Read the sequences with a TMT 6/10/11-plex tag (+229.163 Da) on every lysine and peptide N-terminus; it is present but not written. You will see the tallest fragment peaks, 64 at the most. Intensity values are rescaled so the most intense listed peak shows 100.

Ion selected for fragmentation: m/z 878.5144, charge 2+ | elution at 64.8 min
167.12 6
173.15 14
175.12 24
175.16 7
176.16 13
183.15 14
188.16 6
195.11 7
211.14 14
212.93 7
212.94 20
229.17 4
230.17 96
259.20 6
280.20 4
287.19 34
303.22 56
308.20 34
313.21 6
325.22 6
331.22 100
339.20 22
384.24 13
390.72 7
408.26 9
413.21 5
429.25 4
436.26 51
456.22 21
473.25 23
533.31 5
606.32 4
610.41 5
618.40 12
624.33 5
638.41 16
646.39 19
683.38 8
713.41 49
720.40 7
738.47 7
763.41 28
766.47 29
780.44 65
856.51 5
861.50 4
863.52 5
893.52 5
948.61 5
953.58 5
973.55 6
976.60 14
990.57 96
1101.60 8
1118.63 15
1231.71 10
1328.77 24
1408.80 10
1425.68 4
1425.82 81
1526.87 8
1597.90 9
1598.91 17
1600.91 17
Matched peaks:
b1: 331.22
tag ion: 230.17
y9: 990.57
y13: 1425.82
y7: 780.44
a1: 303.22
int(PPLQ): 436.26
y13++: 713.41
int(PPL): 308.20
b5: 766.47
y7-NH3: 763.41
y1: 175.12
y12: 1328.77
y4: 473.25
int(PLQ): 339.20
y4-NH3: 456.22
int(PPLQPL): 646.39
b4: 638.41
y10: 1118.63
int(PL-CO): 183.15
b7: 976.60
int(PL): 211.14
y13-NH3: 1408.80
y11: 1231.71
y10-NH3: 1101.60
y6: 683.38
int(PP): 195.11
y7++: 390.72
a5: 738.47
int(PP-CO): 167.12
y9-NH3: 973.55
int(PPLQP): 533.31
y8: 893.52
a7: 948.61
b6: 863.52
a4: 610.41
int(PPLPSN): 606.32
Peptide candidates:
* TPPLQPLPPLPSNR (confident)
Molecular formula: C78[13C]4H135N20[15N]O21; Monoisotopic mass: 1755.0246 Da; Intensity explained: 80%; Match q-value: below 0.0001; Protein match: Chromosome 4 open reading frame 54 (C4orf54, A0A3Q2HZT9); Measured neutral mass: 1755.014 Da; Residues whose order the peaks leave open: P9-L10, P11-N13

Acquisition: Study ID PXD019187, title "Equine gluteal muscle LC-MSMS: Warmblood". The specimen is from Equus caballus. Protein digestion was performed with trypsin. The peptides were measured on Q Exactive HF.